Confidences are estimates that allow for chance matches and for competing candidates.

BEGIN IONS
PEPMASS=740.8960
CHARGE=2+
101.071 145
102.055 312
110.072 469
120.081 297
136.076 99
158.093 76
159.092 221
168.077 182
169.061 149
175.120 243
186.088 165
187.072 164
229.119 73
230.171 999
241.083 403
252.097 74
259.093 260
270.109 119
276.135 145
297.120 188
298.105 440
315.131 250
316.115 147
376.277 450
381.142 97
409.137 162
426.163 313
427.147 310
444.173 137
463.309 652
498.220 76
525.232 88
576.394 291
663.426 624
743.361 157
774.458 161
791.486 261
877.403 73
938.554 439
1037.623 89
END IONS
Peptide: QGEEVFQSLSK[+229.1629] 0.99
PTMs: a TMT 6/10/11-plex tag on K11
Cleavages seen: 9 of 10
Observed mass: 1479.777 Da
Residues the ladder does not order: Q1-G2
Fragment annotation: a1 (101.071) | imm. E (102.055) | imm. F (120.081) | a2 (158.093) | b2-H2O (168.077) | b2-NH3 (169.061) | b2 (186.088) | internal GE (187.072) | internal EV (229.119) | intact tag (230.171) | internal EE-H2O (241.083) | internal EE (259.093) | internal FQ (276.135) | b3-H2O (297.120) | b3-NH3 (298.105) | b3 (315.131) | internal GEE (316.115) | y1 (376.277) | b4-H2O (426.163) | b4-NH3 (427.147) | b4 (444.173) | y2 (463.309) | b5-H2O (525.232) | y3 (576.394) | y4 (663.426) | y5-NH3 (774.458) | y5 (791.486) | y6 (938.554) | y7 (1037.623)

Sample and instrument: Source organism: Homo sapiens. Recorded for this sample: strain: iPSC line with NKX2-1 GFP and SFTPC tdTomato reporters; material: iPSC-derived alveolar epithelial type 2 cells; genotype: doxycycline-inducible KRAS G12D in AAVS1; extract: whole proteome; tmt mix: doxycycline vs vehicle. Protein digestion was performed with trypsin. Acquisition instrument: Q Exactive HF-X. Fragment peaks have been charge-reduced to 1+ wherever their charge could be determined.